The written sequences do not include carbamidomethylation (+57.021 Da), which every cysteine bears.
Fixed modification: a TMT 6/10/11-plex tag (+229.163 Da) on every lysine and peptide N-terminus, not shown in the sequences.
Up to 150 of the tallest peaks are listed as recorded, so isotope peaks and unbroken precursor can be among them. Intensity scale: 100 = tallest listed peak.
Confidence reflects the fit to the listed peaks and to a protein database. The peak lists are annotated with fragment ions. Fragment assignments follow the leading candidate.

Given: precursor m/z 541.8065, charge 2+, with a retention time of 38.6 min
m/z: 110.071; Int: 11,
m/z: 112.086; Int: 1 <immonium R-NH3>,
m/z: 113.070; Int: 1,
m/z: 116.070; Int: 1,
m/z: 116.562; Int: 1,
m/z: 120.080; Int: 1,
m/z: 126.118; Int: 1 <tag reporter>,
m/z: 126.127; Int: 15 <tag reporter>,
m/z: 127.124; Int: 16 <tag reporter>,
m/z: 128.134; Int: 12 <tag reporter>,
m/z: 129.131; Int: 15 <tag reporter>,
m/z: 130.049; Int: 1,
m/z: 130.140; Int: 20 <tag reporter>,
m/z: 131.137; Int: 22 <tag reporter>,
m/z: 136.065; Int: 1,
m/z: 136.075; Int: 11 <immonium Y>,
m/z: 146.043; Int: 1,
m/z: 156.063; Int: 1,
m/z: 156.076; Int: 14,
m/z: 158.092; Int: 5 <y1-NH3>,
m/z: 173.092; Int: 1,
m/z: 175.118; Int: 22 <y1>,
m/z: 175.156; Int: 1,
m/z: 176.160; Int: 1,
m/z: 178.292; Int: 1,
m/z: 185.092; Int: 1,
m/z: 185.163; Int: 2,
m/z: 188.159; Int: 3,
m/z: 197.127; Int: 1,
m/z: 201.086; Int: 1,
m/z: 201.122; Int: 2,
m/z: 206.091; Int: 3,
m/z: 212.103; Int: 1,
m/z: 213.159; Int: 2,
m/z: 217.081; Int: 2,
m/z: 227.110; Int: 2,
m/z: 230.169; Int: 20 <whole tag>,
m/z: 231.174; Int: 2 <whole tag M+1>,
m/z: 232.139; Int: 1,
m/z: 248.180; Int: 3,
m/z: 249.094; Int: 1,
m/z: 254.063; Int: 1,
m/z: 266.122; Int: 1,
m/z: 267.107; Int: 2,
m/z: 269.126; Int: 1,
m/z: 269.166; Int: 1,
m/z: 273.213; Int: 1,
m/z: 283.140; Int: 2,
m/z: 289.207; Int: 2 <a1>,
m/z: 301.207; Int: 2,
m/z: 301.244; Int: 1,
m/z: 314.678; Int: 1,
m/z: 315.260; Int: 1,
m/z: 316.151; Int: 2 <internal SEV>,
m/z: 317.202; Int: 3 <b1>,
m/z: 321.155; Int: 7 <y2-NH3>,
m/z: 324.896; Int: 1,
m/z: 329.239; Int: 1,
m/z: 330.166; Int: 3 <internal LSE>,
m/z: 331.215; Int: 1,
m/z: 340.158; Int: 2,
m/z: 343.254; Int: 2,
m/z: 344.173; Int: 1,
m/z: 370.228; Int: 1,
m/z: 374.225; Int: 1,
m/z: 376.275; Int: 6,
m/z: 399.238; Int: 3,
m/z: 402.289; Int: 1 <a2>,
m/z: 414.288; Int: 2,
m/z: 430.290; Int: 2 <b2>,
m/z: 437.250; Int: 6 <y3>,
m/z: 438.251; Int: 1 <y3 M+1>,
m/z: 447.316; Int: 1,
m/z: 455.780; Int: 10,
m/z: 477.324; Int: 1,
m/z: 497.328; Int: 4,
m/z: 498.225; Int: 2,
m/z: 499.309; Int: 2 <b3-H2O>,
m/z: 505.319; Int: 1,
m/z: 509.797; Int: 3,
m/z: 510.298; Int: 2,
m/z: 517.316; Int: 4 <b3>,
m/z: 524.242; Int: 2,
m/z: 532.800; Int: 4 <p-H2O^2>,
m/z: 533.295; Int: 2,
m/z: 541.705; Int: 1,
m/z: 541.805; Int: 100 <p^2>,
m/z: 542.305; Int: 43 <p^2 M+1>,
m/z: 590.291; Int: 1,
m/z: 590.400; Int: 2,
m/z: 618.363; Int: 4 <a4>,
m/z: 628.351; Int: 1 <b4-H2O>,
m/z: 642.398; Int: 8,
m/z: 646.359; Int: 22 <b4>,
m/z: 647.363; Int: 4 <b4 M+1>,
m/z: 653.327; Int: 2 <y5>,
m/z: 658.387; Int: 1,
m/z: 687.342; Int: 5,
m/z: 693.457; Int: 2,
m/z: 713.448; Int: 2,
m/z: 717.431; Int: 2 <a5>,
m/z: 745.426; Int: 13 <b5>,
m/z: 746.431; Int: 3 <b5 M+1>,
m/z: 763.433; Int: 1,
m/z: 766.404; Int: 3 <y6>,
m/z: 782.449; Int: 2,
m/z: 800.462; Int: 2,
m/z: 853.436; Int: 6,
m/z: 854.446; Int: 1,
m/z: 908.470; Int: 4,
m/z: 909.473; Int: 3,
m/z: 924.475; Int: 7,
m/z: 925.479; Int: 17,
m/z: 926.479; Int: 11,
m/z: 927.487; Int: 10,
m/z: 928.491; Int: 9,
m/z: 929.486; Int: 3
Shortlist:
1. SLSEVYR [fairly high, 95%]
Monoisotopic mass: 1081.5971 Da
Matched intensity: 64%
Cleavages seen: 6 of 6
Species: Mus musculus
Precursor neutral mass: 1081.598 Da

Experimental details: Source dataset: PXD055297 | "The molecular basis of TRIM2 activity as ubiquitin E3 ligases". Species listed for the study: Homo sapiens and Mus musculus. Experimental condition: method: TMT isobaric labelling, high pH reversed-phase fractionation, nanoLC-MS/MS DDA; fraction: fraction 10. The proteins were cleaved with trypsin. For these spectra the fragmentation method was HCD.